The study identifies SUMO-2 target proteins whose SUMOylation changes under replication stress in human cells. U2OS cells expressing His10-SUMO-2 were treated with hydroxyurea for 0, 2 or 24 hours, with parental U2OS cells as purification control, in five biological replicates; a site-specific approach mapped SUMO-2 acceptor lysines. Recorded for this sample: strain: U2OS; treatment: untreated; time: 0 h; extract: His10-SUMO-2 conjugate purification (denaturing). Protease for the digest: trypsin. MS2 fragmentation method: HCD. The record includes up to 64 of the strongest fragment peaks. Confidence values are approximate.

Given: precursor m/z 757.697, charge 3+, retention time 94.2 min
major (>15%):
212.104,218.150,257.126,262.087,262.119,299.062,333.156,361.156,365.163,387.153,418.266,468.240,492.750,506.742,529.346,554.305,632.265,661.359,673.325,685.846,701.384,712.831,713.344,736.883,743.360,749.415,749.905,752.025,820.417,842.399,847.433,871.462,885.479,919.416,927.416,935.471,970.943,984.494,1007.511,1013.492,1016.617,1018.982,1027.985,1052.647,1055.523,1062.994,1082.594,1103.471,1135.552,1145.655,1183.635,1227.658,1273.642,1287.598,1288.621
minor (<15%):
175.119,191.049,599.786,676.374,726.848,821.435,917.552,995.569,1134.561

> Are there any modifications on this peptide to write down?
Yes, list carbamylation on the N-terminus and carbamidomethylation on C8.

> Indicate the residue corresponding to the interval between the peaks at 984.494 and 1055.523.
The residue matching the gap of 71.029 is alanine (A), residue mass 71.037.

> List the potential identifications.
- (carb)-SRDETPLC(cam)TIAHWQDSLAK (99%)

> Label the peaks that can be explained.
prec-NH3+++ (752.03), y16++ (935.47), y8 (984.49), b15++ (927.42), y9 (1055.52), b5 (632.27), y7 (847.43), int C(cam)T (262.09), y2 (218.15), b11 (1287.60), y4 (418.27), y8++ (492.75), b7 (842.40), b12++ (712.83), b18++ (1062.99), b9 (1103.47), b16++ (970.94), y6 (661.36), y14++ (820.42), b6++ (365.16), b10-H2O++ (599.79)